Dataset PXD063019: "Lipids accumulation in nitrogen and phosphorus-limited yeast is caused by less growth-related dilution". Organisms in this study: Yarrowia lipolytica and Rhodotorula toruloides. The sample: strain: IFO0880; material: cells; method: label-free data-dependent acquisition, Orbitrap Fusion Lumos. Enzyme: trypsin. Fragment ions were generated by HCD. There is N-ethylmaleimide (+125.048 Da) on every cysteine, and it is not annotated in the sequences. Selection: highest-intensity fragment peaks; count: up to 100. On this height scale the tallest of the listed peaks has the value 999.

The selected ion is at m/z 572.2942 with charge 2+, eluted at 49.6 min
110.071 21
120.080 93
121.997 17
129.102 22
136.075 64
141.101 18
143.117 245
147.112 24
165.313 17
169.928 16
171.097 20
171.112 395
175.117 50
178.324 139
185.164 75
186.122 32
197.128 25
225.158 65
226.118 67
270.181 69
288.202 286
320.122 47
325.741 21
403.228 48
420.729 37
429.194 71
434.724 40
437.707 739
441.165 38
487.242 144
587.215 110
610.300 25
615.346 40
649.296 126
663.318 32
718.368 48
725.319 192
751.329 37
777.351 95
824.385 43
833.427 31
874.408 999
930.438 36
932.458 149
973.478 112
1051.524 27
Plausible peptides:
#1 AVVPQMDDIR (prob. 0.99)
Formula: C48H82N14O16S; Mass error: -1.4 ppm; Intensity explained: 71%; Cleavages seen: 7 of 9; Precursor neutral mass: 1142.574 Da; Order not shown by the fragments: A1-V2, M6-D7
Fragment ions:
* 175.117 = y1
* 288.202 = y2
* 403.228 = y3
* 649.296 = y5
* 777.351 = y6
* 874.408 = y7
* 437.707 = y7^2
* 973.478 = y8
* 487.242 = y8^2
* 171.112 = b2
* 270.181 = b3
* 429.194 = y7-NH3^2
* 143.117 = a2
* 197.128 = internal VP
* 226.118 = internal PQ
* 587.215 = internal PQMDD